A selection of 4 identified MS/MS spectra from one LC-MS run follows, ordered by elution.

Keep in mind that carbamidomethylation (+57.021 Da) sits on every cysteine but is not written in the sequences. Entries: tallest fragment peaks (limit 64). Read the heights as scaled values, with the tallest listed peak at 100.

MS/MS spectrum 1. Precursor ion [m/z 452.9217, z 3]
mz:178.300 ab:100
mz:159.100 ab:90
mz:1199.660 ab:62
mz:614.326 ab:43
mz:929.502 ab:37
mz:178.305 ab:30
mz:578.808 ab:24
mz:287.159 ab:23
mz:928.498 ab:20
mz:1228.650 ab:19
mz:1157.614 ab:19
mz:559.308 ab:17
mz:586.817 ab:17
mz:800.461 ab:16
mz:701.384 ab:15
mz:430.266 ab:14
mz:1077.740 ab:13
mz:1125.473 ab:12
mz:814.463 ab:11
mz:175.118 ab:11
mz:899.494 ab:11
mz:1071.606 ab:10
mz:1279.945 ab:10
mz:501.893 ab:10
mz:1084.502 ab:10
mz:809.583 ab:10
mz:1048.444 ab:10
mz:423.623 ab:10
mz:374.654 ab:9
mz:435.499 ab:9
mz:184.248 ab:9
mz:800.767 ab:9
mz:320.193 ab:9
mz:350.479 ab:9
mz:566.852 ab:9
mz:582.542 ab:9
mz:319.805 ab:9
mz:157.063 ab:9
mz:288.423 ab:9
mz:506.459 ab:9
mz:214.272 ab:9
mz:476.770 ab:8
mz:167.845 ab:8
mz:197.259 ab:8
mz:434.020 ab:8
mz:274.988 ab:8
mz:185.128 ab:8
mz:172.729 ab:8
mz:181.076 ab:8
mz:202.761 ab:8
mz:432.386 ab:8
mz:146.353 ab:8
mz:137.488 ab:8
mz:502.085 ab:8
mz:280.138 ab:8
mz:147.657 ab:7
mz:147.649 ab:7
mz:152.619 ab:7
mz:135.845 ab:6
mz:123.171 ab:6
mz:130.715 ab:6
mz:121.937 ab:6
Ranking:
#1 LAEVEAALEKQR: 99%
Theoretical neutral mass: 1355.7409 Da
Peak labels:
mz:178.300 ab:100 [none]
mz:159.100 ab:90 [z1]
mz:1199.660 ab:62 [c11]
mz:614.326 ab:43 [z11²⁺]
mz:929.502 ab:37 [z8+H]
mz:178.305 ab:30 [none]
mz:578.808 ab:24 [z10²⁺]
mz:287.159 ab:23 [z2]
mz:928.498 ab:20 [z8]
mz:1228.650 ab:19 [z11+H]
mz:1157.614 ab:19 [z10+H]
mz:559.308 ab:17 [c5]
mz:586.817 ab:17 [none]
mz:800.461 ab:16 [z7+H]
mz:701.384 ab:15 [c7]
mz:430.266 ab:14 [c4]
mz:1077.740 ab:13 [none]
mz:1125.473 ab:12 [none]
mz:814.463 ab:11 [c8]
mz:175.118 ab:11 [y1]
mz:899.494 ab:11 [none]
mz:1071.606 ab:10 [c10]
mz:1279.945 ab:10 [none]
mz:501.893 ab:10 [none]
mz:1084.502 ab:10 [none]
mz:809.583 ab:10 [none]
mz:1048.444 ab:10 [none]
mz:423.623 ab:10 [none]
mz:374.654 ab:9 [none]
mz:435.499 ab:9 [none]
mz:184.248 ab:9 [none]
mz:800.767 ab:9 [none]
mz:320.193 ab:9 [none]
mz:350.479 ab:9 [none]
mz:566.852 ab:9 [none]
mz:582.542 ab:9 [none]
mz:319.805 ab:9 [none]
mz:157.063 ab:9 [none]
mz:288.423 ab:9 [none]
mz:506.459 ab:9 [none]
mz:214.272 ab:9 [none]
mz:476.770 ab:8 [none]
mz:167.845 ab:8 [none]
mz:197.259 ab:8 [none]
mz:434.020 ab:8 [none]
mz:274.988 ab:8 [none]
mz:185.128 ab:8 [none]
mz:172.729 ab:8 [none]
mz:181.076 ab:8 [none]
mz:202.761 ab:8 [none]
mz:432.386 ab:8 [none]
mz:146.353 ab:8 [none]
mz:137.488 ab:8 [none]
mz:502.085 ab:8 [none]
mz:280.138 ab:8 [none]
mz:147.657 ab:7 [none]
mz:147.649 ab:7 [none]
mz:152.619 ab:7 [none]
mz:135.845 ab:6 [none]
mz:123.171 ab:6 [none]
mz:130.715 ab:6 [none]
mz:121.937 ab:6 [none]

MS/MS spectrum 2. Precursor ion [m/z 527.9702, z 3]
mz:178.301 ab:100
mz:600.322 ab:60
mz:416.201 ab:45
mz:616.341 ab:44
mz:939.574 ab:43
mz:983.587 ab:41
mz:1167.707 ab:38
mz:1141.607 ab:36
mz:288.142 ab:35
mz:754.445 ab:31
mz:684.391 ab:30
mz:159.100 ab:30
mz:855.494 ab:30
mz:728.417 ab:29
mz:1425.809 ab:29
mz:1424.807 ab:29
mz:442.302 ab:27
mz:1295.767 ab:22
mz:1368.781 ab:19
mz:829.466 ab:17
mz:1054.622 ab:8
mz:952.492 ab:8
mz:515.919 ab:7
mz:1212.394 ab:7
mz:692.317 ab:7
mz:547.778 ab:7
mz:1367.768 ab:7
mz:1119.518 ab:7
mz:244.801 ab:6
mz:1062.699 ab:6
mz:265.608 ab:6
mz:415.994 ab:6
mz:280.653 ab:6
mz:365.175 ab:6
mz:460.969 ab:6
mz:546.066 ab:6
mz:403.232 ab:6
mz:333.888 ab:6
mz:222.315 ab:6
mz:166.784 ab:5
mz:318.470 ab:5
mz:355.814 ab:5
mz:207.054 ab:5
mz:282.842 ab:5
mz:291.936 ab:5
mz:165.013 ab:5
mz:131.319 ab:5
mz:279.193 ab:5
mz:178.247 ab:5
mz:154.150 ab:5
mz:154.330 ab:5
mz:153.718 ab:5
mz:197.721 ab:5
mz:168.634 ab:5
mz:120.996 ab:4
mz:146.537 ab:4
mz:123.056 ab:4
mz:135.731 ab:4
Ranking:
#1 TPIITPNTKAIQER: 99%
Theoretical neutral mass: 1580.8886 Da
Peak labels:
mz:178.301 ab:100 [none]
mz:600.322 ab:60 [z5]
mz:416.201 ab:45 [z3]
mz:616.341 ab:44 [y5]
mz:939.574 ab:43 [none]
mz:983.587 ab:41 [c9]
mz:1167.707 ab:38 [c11]
mz:1141.607 ab:36 [z10]
mz:288.142 ab:35 [z2]
mz:754.445 ab:31 [c7]
mz:684.391 ab:30 [z12²⁺]
mz:159.100 ab:30 [z1]
mz:855.494 ab:30 [c8]
mz:728.417 ab:29 [z6]
mz:1425.809 ab:29 [c13 M+1]
mz:1424.807 ab:29 [c13]
mz:442.302 ab:27 [c4]
mz:1295.767 ab:22 [c12]
mz:1368.781 ab:19 [z12+H]
mz:829.466 ab:17 [z7]
mz:1054.622 ab:8 [c10]
mz:952.492 ab:8 [none]
mz:515.919 ab:7 [none]
mz:1212.394 ab:7 [none]
mz:692.317 ab:7 [none]
mz:547.778 ab:7 [none]
mz:1367.768 ab:7 [z12]
mz:1119.518 ab:7 [none]
mz:244.801 ab:6 [none]
mz:1062.699 ab:6 [none]
mz:265.608 ab:6 [none]
mz:415.994 ab:6 [none]
mz:280.653 ab:6 [none]
mz:365.175 ab:6 [none]
mz:460.969 ab:6 [none]
mz:546.066 ab:6 [none]
mz:403.232 ab:6 [none]
mz:333.888 ab:6 [none]
mz:222.315 ab:6 [none]
mz:166.784 ab:5 [none]
mz:318.470 ab:5 [none]
mz:355.814 ab:5 [none]
mz:207.054 ab:5 [none]
mz:282.842 ab:5 [none]
mz:291.936 ab:5 [none]
mz:165.013 ab:5 [none]
mz:131.319 ab:5 [none]
mz:279.193 ab:5 [none]
mz:178.247 ab:5 [none]
mz:154.150 ab:5 [none]
mz:154.330 ab:5 [none]
mz:153.718 ab:5 [none]
mz:197.721 ab:5 [none]
mz:168.634 ab:5 [none]
mz:120.996 ab:4 [none]
mz:146.537 ab:4 [none]
mz:123.056 ab:4 [none]
mz:135.731 ab:4 [none]

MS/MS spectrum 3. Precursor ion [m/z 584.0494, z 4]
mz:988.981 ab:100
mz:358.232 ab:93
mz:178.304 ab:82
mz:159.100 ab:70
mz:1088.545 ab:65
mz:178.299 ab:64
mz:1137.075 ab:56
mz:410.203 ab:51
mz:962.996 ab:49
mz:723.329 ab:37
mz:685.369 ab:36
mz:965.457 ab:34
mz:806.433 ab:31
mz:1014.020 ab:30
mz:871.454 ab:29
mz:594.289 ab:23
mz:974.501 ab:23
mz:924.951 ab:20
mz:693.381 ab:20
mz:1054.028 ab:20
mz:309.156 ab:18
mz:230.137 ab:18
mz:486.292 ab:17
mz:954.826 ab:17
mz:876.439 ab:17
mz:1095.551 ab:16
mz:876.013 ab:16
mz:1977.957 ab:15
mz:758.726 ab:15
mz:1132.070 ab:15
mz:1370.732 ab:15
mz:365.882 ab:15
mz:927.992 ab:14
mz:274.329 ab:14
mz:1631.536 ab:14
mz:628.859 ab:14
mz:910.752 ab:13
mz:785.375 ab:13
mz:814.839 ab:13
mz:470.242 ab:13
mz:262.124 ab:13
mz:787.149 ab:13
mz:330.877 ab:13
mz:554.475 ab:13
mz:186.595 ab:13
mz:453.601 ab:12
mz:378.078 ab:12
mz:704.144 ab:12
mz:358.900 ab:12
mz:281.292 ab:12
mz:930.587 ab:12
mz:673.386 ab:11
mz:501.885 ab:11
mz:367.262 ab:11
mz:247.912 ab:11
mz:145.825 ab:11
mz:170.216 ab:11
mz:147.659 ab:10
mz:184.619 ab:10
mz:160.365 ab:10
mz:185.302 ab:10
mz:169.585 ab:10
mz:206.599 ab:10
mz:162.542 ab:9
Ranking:
#1 QYTSPEEIDAQLQAEKQKAR: 90%
Theoretical neutral mass: 2332.1659 Da
Peak labels:
mz:988.981 ab:100 [c17²⁺]
mz:358.232 ab:93 [z3]
mz:178.304 ab:82 [none]
mz:159.100 ab:70 [z1]
mz:1088.545 ab:65 [c19²⁺]
mz:178.299 ab:64 [none]
mz:1137.075 ab:56 [none]
mz:410.203 ab:51 [c3]
mz:962.996 ab:49 [z17²⁺]
mz:723.329 ab:37 [c6]
mz:685.369 ab:36 [z12²⁺]
mz:965.457 ab:34 [c8]
mz:806.433 ab:31 [z14²⁺]
mz:1014.020 ab:30 [none]
mz:871.454 ab:29 [none]
mz:594.289 ab:23 [c5]
mz:974.501 ab:23 [none]
mz:924.951 ab:20 [c16²⁺]
mz:693.381 ab:20 [none]
mz:1054.028 ab:20 [none]
mz:309.156 ab:18 [c2]
mz:230.137 ab:18 [z2]
mz:486.292 ab:17 [z4]
mz:954.826 ab:17 [none]
mz:876.439 ab:17 [none]
mz:1095.551 ab:16 [none]
mz:876.013 ab:16 [none]
mz:1977.957 ab:15 [none]
mz:758.726 ab:15 [none]
mz:1132.070 ab:15 [none]
mz:1370.732 ab:15 [z12+H]
mz:365.882 ab:15 [none]
mz:927.992 ab:14 [none]
mz:274.329 ab:14 [none]
mz:1631.536 ab:14 [none]
mz:628.859 ab:14 [none]
mz:910.752 ab:13 [none]
mz:785.375 ab:13 [none]
mz:814.839 ab:13 [none]
mz:470.242 ab:13 [none]
mz:262.124 ab:13 [none]
mz:787.149 ab:13 [none]
mz:330.877 ab:13 [none]
mz:554.475 ab:13 [none]
mz:186.595 ab:13 [none]
mz:453.601 ab:12 [none]
mz:378.078 ab:12 [none]
mz:704.144 ab:12 [none]
mz:358.900 ab:12 [none]
mz:281.292 ab:12 [none]
mz:930.587 ab:12 [none]
mz:673.386 ab:11 [none]
mz:501.885 ab:11 [none]
mz:367.262 ab:11 [none]
mz:247.912 ab:11 [none]
mz:145.825 ab:11 [none]
mz:170.216 ab:11 [none]
mz:147.659 ab:10 [none]
mz:184.619 ab:10 [none]
mz:160.365 ab:10 [none]
mz:185.302 ab:10 [none]
mz:169.585 ab:10 [none]
mz:206.599 ab:10 [none]
mz:162.542 ab:9 [none]

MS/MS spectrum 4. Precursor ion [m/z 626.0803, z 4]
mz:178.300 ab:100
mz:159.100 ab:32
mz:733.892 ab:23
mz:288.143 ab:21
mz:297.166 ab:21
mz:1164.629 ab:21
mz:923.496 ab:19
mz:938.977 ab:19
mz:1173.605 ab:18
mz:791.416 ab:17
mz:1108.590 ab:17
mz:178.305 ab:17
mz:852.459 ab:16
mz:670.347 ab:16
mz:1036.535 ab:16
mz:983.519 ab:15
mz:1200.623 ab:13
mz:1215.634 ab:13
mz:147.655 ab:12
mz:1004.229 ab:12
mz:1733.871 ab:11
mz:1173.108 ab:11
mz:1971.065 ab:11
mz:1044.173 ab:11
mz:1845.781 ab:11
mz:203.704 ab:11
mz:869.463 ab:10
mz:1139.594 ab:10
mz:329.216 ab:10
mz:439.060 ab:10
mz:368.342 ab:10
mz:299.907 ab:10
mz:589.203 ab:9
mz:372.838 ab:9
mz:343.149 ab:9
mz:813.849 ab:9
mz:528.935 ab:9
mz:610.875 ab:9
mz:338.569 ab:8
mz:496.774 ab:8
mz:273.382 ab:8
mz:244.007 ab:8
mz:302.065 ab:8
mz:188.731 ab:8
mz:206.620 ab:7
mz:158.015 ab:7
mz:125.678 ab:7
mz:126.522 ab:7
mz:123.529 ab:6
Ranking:
#1 HAACPVLVGNKWVSNKWLHER: 90%
Theoretical neutral mass: 2500.2910 Da
Peak labels:
mz:178.300 ab:100 [none]
mz:159.100 ab:32 [z1]
mz:733.892 ab:23 [z11²⁺]
mz:288.143 ab:21 [z2]
mz:297.166 ab:21 [c3]
mz:1164.629 ab:21 [c11]
mz:923.496 ab:19 [none]
mz:938.977 ab:19 [none]
mz:1173.605 ab:18 [none]
mz:791.416 ab:17 [none]
mz:1108.590 ab:17 [none]
mz:178.305 ab:17 [none]
mz:852.459 ab:16 [z6]
mz:670.347 ab:16 [none]
mz:1036.535 ab:16 [c10]
mz:983.519 ab:15 [none]
mz:1200.623 ab:13 [none]
mz:1215.634 ab:13 [none]
mz:147.655 ab:12 [none]
mz:1004.229 ab:12 [none]
mz:1733.871 ab:11 [none]
mz:1173.108 ab:11 [none]
mz:1971.065 ab:11 [none]
mz:1044.173 ab:11 [none]
mz:1845.781 ab:11 [none]
mz:203.704 ab:11 [none]
mz:869.463 ab:10 [none]
mz:1139.594 ab:10 [none]
mz:329.216 ab:10 [none]
mz:439.060 ab:10 [none]
mz:368.342 ab:10 [none]
mz:299.907 ab:10 [none]
mz:589.203 ab:9 [none]
mz:372.838 ab:9 [none]
mz:343.149 ab:9 [none]
mz:813.849 ab:9 [none]
mz:528.935 ab:9 [none]
mz:610.875 ab:9 [none]
mz:338.569 ab:8 [none]
mz:496.774 ab:8 [none]
mz:273.382 ab:8 [none]
mz:244.007 ab:8 [none]
mz:302.065 ab:8 [none]
mz:188.731 ab:8 [none]
mz:206.620 ab:7 [none]
mz:158.015 ab:7 [none]
mz:125.678 ab:7 [none]
mz:126.522 ab:7 [none]
mz:123.529 ab:6 [none]

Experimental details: Organism of origin: Homo sapiens. Sample conditions: strain: U2OS; material: cells; genotype: HPF1 knockout; treatment: hydrogen peroxide; dose: 2 mM; time: 10 min; extract: whole cell lysate, mono-ADP-ribose peptide enrichment. Proteins were digested with trypsin. Mass spectrometer: Orbitrap Fusion Lumos. Fragmentation method: ETD.